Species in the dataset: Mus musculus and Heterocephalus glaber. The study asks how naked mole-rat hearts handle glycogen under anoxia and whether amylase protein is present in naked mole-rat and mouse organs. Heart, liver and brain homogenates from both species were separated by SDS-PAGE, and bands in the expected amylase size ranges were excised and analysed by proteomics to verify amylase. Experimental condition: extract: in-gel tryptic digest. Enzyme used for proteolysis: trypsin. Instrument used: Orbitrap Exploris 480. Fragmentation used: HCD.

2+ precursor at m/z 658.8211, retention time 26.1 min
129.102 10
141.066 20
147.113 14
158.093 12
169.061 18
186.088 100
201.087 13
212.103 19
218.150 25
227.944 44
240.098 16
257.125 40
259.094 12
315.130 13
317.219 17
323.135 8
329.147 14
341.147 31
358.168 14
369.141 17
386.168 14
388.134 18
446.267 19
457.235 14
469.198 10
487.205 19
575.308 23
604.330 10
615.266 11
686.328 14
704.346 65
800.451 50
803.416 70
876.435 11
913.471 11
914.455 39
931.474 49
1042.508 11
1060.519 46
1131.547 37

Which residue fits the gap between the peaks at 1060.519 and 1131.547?
The observed gap, 71.028, agrees with the residue mass of alanine (A), 71.037.

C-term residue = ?
It is lysine (K).

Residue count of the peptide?
12 residues in total.

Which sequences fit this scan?
1) ANAEQVEEEVAK - 99%

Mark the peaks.
129.102 is y(1)-H2O+ | 147.113 is y(1)+ | 158.093 is a(2)+ | 169.061 is b(2)-NH3+ | 186.088 is b(2)+ | 201.087 is int. AE | 218.150 is y(2)+ | 240.098 is b(3)-NH3+ | 257.125 is b(3)+ | 259.094 is int. EE | 315.130 is int. NAE | 317.219 is y(3)+ | 329.147 is int. AEQ | 369.141 is b(4)-NH3+ | 386.168 is b(4)+ | 388.134 is int. EEE | 446.267 is y(4)+ | 457.235 is y(8)-H2O++ | 487.205 is int. VEEE | 575.308 is y(5)+ | 704.346 is y(6)+ | 803.416 is y(7)+ | 913.471 is y(8)-H2O+ | 914.455 is y(8)-NH3+ | 931.474 is y(8)+ | 1042.508 is y(9)-H2O+ | 1060.519 is y(9)+ | 1131.547 is y(10)+

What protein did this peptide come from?
Histidine--tRNA ligase, cytoplasmic (GW7_12535, G5AR53, Heterocephalus glaber), residues 26 to 37; the same sequence is also encoded elsewhere (other genes: 1).

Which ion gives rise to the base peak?
The ion b(2)+ gives the peak at m/z 186.088; it corresponds to the first 2 residues (AN), charge 1+.

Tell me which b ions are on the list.
b2, b3 and b4.

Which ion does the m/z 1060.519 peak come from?
The peak at m/z 1060.519 comes from y(9)+, that is, the last 9 residues (EQVEEEVAK), charge 1+.